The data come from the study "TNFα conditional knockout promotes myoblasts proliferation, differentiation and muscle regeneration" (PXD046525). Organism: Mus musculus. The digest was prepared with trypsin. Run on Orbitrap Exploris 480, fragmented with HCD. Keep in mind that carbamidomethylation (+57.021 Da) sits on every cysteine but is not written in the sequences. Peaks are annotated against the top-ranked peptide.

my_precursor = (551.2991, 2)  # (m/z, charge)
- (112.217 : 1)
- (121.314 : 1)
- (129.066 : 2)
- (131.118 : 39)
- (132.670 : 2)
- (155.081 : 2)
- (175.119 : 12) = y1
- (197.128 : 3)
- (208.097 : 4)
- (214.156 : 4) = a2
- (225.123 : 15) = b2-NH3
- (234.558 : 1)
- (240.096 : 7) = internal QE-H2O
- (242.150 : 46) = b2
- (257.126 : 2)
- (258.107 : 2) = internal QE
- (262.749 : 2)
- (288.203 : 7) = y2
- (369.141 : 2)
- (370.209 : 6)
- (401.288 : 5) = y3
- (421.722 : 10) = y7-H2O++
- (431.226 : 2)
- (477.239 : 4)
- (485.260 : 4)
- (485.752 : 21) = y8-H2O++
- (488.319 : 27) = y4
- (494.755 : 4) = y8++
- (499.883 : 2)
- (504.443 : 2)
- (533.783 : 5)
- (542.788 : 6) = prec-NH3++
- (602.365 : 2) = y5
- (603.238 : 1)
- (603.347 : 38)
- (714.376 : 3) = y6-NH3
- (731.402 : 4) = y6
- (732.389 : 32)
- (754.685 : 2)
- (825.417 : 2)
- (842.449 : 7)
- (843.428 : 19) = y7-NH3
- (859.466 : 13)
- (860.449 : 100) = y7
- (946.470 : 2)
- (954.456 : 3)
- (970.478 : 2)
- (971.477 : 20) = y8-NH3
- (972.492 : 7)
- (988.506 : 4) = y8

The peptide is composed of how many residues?
9 amino acid residues.

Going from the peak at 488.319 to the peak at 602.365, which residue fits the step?
Gap of 114.046 observed, consistent with residue mass 114.043 for asparagine (N).

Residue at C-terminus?
That is arginine (R).

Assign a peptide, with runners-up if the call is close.
* LQEENSILR	confident

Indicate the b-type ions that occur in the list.
b2.